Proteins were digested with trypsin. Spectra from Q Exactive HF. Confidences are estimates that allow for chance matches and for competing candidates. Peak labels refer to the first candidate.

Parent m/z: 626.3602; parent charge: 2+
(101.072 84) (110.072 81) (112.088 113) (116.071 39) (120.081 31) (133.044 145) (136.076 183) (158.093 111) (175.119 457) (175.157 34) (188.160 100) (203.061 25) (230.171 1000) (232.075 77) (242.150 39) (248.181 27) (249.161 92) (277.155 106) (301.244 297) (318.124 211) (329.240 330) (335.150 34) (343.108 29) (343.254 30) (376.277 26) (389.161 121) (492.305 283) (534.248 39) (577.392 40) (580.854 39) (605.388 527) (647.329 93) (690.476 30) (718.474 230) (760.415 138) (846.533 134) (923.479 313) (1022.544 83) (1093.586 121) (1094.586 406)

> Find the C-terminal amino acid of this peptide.
It is arginine (R).

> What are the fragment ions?
immonium Q = 101.072 | immonium R-17 = 112.088 | immonium C(cam) = 133.044 | immonium Y = 136.076 | y1-17 = 158.093 | y1 = 175.119 | intact tag = 230.171 | AC[Carbamidomethyl] internal = 232.075 | IQ internal = 242.150 | YI-28 internal = 249.161 | YI internal = 277.155 | a1 = 301.244 | y2-17 = 318.124 | b1 = 329.240 | y2 = 335.150 | y3-17 = 389.161 | b2 = 492.305 | y4 = 534.248 | a3 = 577.392 | b3 = 605.388 | y5 = 647.329 | a4 = 690.476 | b4 = 718.474 | y6 = 760.415 | b5 = 846.533 | y7 = 923.479

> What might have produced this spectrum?
[TMT6plex]-VYIIQAC[Carbamidomethyl]R (confidence 99%)

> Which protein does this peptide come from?
Caspase-14 (Casp14, O89094), residues 130 to 137.

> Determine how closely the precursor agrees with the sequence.
The calculated m/z comes out at 626.3577, for an error of +4.0 ppm.

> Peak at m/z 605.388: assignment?
m/z 605.388, ion b3, the first 3 residues (VYI), charge 1+.

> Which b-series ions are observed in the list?
b1, b2, b3, b4 and b5.